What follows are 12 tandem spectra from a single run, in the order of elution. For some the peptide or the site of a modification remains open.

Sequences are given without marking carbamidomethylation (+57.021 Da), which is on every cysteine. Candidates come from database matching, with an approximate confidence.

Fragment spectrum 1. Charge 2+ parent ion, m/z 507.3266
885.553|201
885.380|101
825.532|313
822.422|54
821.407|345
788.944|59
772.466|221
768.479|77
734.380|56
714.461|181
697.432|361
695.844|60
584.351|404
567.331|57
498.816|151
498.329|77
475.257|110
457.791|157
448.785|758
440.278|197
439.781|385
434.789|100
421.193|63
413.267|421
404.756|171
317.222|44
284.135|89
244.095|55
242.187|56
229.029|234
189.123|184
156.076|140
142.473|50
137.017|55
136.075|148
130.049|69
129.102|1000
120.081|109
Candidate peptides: {"KLARDLKAV": "99%"}
Precursor mass error: -0.7 ppm
Peak labels:
mz,ion
448.785,b8²⁺
413.267,b7²⁺
584.351,b5
439.781,b8-H2O²⁺
697.432,b6
825.532,b7
772.466,y7
885.553,y8
440.278,b8-NH3²⁺
189.123,y2
404.756,b7-NH3²⁺
498.816,p-NH3²⁺
498.329,p-H2O²⁺
567.331,b5-NH3
242.187,b2
317.222,y3

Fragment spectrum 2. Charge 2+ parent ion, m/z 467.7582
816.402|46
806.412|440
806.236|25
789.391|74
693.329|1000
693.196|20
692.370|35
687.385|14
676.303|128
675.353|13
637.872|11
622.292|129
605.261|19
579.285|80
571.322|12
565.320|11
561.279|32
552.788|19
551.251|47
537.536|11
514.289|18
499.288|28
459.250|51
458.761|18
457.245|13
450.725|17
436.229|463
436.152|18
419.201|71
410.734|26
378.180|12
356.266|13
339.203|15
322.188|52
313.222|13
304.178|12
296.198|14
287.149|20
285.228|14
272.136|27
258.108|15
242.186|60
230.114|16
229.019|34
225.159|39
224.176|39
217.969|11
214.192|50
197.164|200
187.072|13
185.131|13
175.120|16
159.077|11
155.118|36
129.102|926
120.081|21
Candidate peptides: {"KIAADFRN": "99%"}
Precursor mass error: -1.5 ppm
Peak labels:
mz,ion
693.329,y6
436.229,y3
806.412,y7
622.292,y5
676.303,y6-NH3
789.391,y7-NH3
419.201,y3-NH3
242.186,b2
214.192,a2
551.251,y4
225.159,b2-NH3
224.176,b2-H2O
499.288,b5
272.136,y2-NH3
120.081,imm. F
605.261,y5-NH3
258.108,int. AAD
285.228,a3
296.198,b3-NH3
187.072,int. AD
313.222,b3
304.178,int. FR
159.077,int. AD-CO

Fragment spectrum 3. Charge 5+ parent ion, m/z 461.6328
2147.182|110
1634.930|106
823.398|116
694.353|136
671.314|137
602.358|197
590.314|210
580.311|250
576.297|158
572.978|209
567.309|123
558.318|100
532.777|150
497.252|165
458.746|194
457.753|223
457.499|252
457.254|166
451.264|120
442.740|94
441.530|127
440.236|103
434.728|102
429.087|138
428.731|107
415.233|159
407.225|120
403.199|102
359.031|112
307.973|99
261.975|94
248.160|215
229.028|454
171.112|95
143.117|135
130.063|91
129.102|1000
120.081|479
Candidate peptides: {"KKWENPTQNNAGLEDFERK": "90%"}
Precursor mass error: -0.8 ppm
Peak labels:
mz,ion
129.102,b2²⁺
120.081,imm. F
497.252,y8²⁺
415.233,y3-NH3
532.777,y9²⁺
694.353,y5
823.398,y6
403.199,y6-H2O²⁺
442.740,b7²⁺

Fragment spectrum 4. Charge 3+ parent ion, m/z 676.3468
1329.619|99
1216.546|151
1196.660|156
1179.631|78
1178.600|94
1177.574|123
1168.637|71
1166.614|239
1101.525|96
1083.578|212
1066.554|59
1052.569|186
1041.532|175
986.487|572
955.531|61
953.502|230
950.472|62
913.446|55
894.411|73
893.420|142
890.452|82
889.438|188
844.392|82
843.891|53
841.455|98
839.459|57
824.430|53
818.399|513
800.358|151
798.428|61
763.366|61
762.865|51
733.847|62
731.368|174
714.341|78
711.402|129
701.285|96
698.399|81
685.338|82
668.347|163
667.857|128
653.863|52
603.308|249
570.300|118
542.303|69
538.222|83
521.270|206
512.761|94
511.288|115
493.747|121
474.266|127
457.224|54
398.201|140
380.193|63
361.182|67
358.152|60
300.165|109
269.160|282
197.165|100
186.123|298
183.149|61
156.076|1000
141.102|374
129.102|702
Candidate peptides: {"KIVYGHLDDPASQEIERG": "99%"}
Precursor mass error: +3.3 ppm
Peak labels:
mz,ion
986.487,y9
818.399,y7
603.308,y5
521.270,b9²⁺
889.438,y8
1041.532,b9
731.368,y6
1216.546,y11
893.420,y16²⁺
474.266,y4
493.747,y9²⁺
1329.619,y12
1101.525,y10
512.761,b9-NH3²⁺
844.392,y15²⁺+i
698.399,b6
714.341,y6-NH3
361.182,y3
733.847,y13²⁺
358.152,int. YGH
843.891,y15²⁺

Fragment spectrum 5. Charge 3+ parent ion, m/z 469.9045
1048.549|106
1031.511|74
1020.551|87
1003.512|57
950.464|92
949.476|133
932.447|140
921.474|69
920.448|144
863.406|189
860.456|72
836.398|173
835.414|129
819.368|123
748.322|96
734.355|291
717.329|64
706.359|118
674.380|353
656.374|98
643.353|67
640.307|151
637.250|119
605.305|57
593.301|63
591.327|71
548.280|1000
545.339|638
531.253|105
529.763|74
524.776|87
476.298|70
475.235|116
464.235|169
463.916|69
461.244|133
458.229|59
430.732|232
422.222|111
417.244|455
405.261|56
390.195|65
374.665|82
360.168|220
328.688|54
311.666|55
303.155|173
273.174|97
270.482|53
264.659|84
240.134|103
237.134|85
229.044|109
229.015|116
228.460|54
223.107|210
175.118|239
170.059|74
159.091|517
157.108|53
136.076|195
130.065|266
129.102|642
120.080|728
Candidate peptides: {"KDRSYDALVHFG": "99%"}
Precursor mass error: -1.8 ppm
Peak labels:
mz,ion
120.080,imm. F
360.168,y3
223.107,y2
136.076,imm. Y
836.398,b7
464.235,p-NH3³⁺
640.307,y11²⁺
932.447,b8-NH3
949.476,b8
819.368,b7-NH3
475.235,b8²⁺
1048.549,b9
748.322,b6-NH3
1020.551,a9
524.776,b9²⁺
374.665,b6-NH3²⁺
1031.511,b9-NH3
921.474,a8
643.353,y6
593.301,b10²⁺

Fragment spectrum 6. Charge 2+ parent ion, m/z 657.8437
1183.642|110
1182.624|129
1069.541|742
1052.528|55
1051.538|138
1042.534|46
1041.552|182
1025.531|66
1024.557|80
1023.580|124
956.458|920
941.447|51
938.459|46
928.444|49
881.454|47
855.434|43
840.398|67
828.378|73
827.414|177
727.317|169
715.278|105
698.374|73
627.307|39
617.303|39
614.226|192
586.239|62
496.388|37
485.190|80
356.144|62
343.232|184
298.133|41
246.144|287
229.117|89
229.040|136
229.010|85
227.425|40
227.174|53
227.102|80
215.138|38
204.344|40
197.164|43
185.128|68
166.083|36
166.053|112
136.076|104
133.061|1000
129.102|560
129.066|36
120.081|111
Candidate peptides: {"KLTPEEEEILN": "99%"}
Precursor mass error: +1.1 ppm
Peak labels:
mz,ion
133.061,y1
956.458,b8
1069.541,b9
246.144,y2
614.226,int. PEEEE
343.232,b3
1041.552,a9
827.414,b7
727.317,int. PEEEEI
1051.538,b9-H2O
1182.624,b10
229.117,y2-NH3
485.190,int. PEEE
227.102,int. PE
698.374,b6
356.144,int. PEE
227.174,int. IL
215.138,int. LT

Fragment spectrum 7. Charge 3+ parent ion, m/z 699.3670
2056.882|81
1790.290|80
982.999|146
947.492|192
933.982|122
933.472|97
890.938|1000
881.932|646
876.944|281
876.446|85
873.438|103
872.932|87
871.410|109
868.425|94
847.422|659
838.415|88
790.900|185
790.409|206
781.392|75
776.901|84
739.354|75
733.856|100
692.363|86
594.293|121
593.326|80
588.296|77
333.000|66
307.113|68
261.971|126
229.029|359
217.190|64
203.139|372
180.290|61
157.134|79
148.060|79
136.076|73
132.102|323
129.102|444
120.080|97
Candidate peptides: {"KGTIEYTVESRDSLNSIAL": "90%"}
Precursor mass error: -0.3 ppm
Peak labels:
mz,ion
890.938,b16²⁺
847.422,b15²⁺
881.932,b16-H2O²⁺
203.139,y2
132.102,y1
790.409,b14²⁺
982.999,b18²⁺
594.293,y11-NH3²⁺
733.856,b13²⁺
838.415,b15-H2O²⁺
692.363,b6
781.392,b14-H2O²⁺
136.076,imm. Y

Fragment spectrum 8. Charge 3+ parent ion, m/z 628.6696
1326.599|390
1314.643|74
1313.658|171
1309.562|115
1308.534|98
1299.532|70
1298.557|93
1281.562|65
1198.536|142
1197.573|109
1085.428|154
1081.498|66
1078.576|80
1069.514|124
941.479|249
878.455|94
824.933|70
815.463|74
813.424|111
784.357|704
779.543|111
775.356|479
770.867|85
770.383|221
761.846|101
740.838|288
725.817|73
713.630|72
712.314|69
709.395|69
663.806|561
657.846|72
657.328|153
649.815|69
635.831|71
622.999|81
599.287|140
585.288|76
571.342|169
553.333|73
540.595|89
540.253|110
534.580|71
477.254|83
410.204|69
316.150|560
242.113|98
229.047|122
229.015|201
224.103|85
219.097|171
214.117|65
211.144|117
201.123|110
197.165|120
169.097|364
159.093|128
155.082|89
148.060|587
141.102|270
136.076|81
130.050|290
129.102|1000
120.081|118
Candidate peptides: {"KSLELPFQGAHRLMWA": "90%"}
Precursor mass error: -0.3 ppm
Peak labels:
mz,ion
941.479,y8
1313.658,y11
571.342,b5
657.328,y11²⁺
159.093,imm. W
120.081,imm. F
813.424,y6
878.455,y15²⁺
622.999,p-NH3³⁺
815.463,b7
553.333,b5-H2O

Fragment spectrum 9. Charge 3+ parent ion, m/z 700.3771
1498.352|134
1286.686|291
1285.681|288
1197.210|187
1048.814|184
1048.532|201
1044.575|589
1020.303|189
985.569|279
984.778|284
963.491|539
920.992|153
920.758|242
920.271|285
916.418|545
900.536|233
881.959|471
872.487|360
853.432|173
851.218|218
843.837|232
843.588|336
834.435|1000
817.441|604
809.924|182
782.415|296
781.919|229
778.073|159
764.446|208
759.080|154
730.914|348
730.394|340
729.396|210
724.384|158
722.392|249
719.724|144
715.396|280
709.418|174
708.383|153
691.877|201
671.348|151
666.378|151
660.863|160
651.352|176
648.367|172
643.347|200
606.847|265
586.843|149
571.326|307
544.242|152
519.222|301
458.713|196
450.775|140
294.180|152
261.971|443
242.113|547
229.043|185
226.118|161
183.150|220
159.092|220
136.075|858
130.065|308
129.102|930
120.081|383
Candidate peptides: {"KLEGIPAYIVVPQTAPDCK": "90%"}
Precursor mass error: -1.8 ppm
Peak labels:
mz,ion
129.102,y1-H2O
136.075,imm. Y
916.418,y8
872.487,b8
519.222,y4
985.569,b9
458.713,y8²⁺
709.418,b7

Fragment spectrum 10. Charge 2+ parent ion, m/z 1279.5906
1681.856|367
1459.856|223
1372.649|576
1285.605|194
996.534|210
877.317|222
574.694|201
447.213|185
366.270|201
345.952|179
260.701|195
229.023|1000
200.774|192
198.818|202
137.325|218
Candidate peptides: {"(ac)-M(ox)EDLDQSPLVSSSDSPPRPQPAF": "60%"}
Peak labels:
mz,ion
1372.649,y13
1681.856,y16
877.317,b7
996.534,y9
1285.605,y12

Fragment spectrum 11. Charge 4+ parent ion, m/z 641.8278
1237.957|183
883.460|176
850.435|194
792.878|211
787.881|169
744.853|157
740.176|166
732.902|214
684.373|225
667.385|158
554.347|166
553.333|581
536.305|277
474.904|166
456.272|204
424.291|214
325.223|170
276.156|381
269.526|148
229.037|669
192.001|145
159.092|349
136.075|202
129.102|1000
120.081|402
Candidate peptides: {"KPVVEMDGDEMTRIIWQFIKE": "99%"}
Precursor mass error: +0.2 ppm
Peak labels:
mz,ion
553.333,b5
120.081,imm. F
276.156,y2
159.092,imm. W
536.305,y4
684.373,b6
424.291,b4
732.902,y11²⁺
792.878,b14-NH3²⁺
850.435,y6
883.460,y14²⁺
325.223,b3
667.385,y10²⁺
744.853,b13²⁺

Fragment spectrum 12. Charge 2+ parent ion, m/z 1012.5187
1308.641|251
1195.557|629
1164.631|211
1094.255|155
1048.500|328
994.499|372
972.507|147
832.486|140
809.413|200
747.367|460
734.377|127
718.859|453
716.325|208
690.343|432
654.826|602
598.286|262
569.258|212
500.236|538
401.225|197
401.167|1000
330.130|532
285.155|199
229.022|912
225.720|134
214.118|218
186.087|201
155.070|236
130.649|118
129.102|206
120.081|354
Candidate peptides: {"(ac)-TDAAVSFAKDFLAGGVAAAIS": "90%"}
Precursor mass error: -1.7 ppm
Peak labels:
mz,ion
401.167,b4
1195.557,b11
654.826,b12²⁺
500.236,b5
330.130,b3
747.367,b15²⁺
718.859,b14²⁺
690.343,b13²⁺
120.081,imm. F
1048.500,b10
598.286,b11²⁺
1308.641,b12
214.118,int. GGV
569.258,b6-H2O
716.325,b7-H2O
186.087,int. AGG
285.155,int. AGGV

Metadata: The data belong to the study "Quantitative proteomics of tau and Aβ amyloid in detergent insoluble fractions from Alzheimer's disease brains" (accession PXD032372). Species sampled: Homo sapiens. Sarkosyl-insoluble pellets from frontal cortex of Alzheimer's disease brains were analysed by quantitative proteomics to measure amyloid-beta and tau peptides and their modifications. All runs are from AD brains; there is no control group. Protease used: Lys-N. Mass spectrometer: Orbitrap Eclipse. Fragmentation method: HCD.